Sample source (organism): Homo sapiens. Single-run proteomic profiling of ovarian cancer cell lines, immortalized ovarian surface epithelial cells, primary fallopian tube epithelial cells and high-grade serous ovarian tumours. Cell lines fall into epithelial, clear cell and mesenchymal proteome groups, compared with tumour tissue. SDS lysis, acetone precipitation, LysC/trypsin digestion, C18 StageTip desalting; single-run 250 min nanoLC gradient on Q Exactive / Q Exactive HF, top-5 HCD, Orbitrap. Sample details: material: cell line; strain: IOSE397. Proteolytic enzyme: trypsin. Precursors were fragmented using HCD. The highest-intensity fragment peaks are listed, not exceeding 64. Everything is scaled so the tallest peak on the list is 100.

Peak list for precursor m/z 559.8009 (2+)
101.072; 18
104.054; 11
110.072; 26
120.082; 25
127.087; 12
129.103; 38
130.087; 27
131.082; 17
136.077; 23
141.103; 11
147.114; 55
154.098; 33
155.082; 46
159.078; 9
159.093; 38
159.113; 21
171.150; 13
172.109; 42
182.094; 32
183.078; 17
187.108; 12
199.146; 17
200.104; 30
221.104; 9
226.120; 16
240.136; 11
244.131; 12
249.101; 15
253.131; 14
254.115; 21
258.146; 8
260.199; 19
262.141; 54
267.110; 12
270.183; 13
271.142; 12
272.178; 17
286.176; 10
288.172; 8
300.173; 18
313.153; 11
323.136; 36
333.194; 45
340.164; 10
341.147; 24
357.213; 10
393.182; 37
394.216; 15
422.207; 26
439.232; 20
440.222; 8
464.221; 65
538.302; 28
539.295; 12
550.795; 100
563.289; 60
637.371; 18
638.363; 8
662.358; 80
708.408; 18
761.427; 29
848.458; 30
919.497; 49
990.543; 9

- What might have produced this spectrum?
  QAASVVVAMDK
Assignment confidence: 0.99
Other candidates: nothing close

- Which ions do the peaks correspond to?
  a1 at 101.072, imm(M) at 104.054, y1-H2O at 129.103, y1-NH3 at 130.087, int AS-CO at 131.082, y1 at 147.114, int AS at 159.078, int SV-CO at 159.113, int VV-CO at 171.150, a2 at 172.109, b2-H2O at 182.094, b2-NH3 at 183.078, int SV at 187.108, int VV at 199.146, b2 at 200.104, int ASV-H2O at 240.136, y2-H2O at 244.131, b3-H2O at 253.131, b3-NH3 at 254.115, int ASV at 258.146, y2 at 262.141, int VVA at 270.183, b3 at 271.142, int SVV at 286.176, b4-H2O at 340.164, b4-NH3 at 341.147, int ASVV at 357.213, y3 at 393.182, b5-H2O at 439.232, y4 at 464.221, b6-H2O at 538.302, p-H2O++ at 550.795, y5 at 563.289, b7-H2O at 637.371, y6 at 662.358, b8-H2O at 708.408, y7 at 761.427, y8 at 848.458, y9 at 919.497, y10 at 990.543